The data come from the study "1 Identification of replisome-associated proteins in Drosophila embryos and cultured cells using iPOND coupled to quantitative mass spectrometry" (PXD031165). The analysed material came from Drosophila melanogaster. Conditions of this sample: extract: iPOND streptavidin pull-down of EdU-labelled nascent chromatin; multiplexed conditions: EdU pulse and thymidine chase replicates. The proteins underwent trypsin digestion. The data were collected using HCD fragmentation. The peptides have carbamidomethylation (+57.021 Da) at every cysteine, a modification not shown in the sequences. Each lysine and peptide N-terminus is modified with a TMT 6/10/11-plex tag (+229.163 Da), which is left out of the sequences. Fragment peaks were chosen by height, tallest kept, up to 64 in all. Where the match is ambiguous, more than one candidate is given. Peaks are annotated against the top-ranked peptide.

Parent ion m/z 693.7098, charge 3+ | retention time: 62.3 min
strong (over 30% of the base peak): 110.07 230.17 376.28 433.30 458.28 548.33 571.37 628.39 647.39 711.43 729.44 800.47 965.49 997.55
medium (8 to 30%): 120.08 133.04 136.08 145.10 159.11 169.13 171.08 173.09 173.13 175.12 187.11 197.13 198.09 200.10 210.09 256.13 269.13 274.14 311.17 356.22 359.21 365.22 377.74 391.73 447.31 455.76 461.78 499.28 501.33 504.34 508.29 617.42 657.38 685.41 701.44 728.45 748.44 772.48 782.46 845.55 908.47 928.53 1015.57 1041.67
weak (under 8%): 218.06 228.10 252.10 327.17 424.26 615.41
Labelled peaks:
* 376.28 = y1
* 433.30 = y2
* 548.33 = y3
* 647.39 = y4
* 748.44 = y5
* 908.47 = y6
* 965.49 = y7
* 359.21 = b1
* 458.28 = b2
* 571.37 = b3
* 628.39 = b4
* 729.44 = b5
* 800.47 = b6
* 928.53 = b7
* 1015.57 = b8
* 711.43 = b5-H2O
* 782.46 = b6-H2O
* 997.55 = b8-H2O
* 701.44 = a5
* 772.48 = a6
* 145.10 = int TA-CO
* 159.11 = int SV-CO
* 173.09 = int TA
* 187.11 = int SV
* 200.10 = int AQ
* 218.06 = int GC
* 133.04 = imm. C(cam)
* 230.17 = whole tag
Best candidate: EVLGTAQSVGCTVDGK
Reliability: 99%
Modified residues: only the fixed ones; Formula: C82[13C]8H153N21[15N]2O30S; Monoisotopic mass: 2078.1084 Da; Explained intensity: 66%; Protein: Large ribosomal subunit protein uL11 (RpL12, Q4V5X9); Neutral mass: 2078.108 Da; Order taken from the database: none